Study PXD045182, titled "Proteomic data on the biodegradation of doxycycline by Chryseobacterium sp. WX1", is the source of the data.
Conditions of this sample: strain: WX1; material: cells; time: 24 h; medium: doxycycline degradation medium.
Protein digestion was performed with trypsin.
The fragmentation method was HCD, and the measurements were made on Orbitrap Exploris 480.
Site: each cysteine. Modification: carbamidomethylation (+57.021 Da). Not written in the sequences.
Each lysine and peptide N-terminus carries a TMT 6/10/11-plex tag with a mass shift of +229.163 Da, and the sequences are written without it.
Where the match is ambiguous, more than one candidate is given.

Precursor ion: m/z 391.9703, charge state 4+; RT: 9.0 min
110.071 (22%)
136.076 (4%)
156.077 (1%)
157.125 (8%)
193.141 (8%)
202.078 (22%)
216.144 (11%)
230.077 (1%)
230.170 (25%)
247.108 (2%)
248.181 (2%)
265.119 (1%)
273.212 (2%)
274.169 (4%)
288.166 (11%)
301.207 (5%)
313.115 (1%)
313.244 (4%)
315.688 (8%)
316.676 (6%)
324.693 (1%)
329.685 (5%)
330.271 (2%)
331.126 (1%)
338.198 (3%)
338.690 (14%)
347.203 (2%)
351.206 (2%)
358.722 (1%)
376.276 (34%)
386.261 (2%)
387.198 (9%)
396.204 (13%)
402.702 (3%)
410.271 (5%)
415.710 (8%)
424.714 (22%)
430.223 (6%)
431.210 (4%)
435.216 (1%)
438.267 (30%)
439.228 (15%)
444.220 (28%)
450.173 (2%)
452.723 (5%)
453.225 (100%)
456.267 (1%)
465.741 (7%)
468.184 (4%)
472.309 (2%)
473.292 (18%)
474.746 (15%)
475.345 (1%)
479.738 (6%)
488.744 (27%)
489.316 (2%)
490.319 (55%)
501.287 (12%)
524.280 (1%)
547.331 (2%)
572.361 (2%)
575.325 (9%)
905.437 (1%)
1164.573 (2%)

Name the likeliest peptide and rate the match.
AHHTN(deam)GGAVNK, 99%

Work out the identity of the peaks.
imm(H) at 110.071, int N(deam)GG at 230.077, cleaved tag at 230.170, a1 at 273.212, b3 2+ at 288.166, b1 at 301.207, b4-H2O 2+ at 329.685, int TN(deam)GG at 331.126, b4 2+ at 338.690, y1 at 376.276, b5-H2O 2+ at 387.198, b5 2+ at 396.204, a2 at 410.271, b6-H2O 2+ at 415.710, b6 2+ at 424.714, b2 at 438.267, b7-H2O 2+ at 444.220, b7 2+ at 453.225, y2-H2O at 472.309, y2-NH3 at 473.292, b8-H2O 2+ at 479.738, b8 2+ at 488.744, y2 at 490.319, a3 at 547.331, y3-NH3 at 572.361, b3 at 575.325, b7 at 905.437

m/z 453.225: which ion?
Peak m/z 453.225 -> b7 2+: the first 7 residues (AHHTNGG), charge 2+.

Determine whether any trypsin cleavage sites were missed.
Missed cleavages: none.

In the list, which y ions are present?
y1 and y2.